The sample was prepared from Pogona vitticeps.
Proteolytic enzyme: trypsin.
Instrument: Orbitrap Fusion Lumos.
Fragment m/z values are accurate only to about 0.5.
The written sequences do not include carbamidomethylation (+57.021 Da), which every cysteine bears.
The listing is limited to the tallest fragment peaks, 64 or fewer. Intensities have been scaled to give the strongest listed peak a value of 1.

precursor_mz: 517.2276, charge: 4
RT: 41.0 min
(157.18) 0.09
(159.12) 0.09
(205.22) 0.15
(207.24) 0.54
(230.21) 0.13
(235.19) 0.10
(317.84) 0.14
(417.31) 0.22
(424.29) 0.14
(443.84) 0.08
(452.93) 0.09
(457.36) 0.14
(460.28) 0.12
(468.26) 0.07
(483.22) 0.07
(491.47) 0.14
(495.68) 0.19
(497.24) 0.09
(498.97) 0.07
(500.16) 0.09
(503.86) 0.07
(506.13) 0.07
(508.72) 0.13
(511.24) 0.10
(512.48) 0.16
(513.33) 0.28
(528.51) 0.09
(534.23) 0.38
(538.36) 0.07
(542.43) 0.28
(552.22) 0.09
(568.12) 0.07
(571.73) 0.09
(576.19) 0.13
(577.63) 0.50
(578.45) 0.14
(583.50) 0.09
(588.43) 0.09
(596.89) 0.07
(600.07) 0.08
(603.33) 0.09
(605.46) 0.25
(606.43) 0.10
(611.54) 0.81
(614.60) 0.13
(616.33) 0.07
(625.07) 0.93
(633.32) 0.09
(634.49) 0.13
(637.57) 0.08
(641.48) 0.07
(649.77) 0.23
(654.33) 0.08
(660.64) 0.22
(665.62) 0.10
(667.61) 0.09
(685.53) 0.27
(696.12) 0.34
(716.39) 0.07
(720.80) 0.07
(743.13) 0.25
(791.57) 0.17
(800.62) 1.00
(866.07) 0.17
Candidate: SFTMDDASKYNGDTDRSR, 99%
Modifications: none; Chemical formula: C83H128N26O34S; Precursor error: +0.3 ppm; Share of listed intensity explained: 44%; Backbone bonds with an ion: 8 of 17; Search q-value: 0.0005; Species: Pogona vitticeps; Neutral mass: 2064.881 Da
Peak assignments: 157.18 is y1-H2O, 207.24 is a2, 235.19 is b2, 317.84 is y5(2+), 483.22 is b9-H2O(2+), 534.23 is y14(3+), 542.43 is y9(2+), 577.63 is y15(3+), 611.54 is y16(3+), 616.33 is y5-H2O, 634.49 is y5, 649.77 is y11(2+), 685.53 is y12(2+), 743.13 is y13(2+), 800.62 is y14(2+), 866.07 is y15(2+)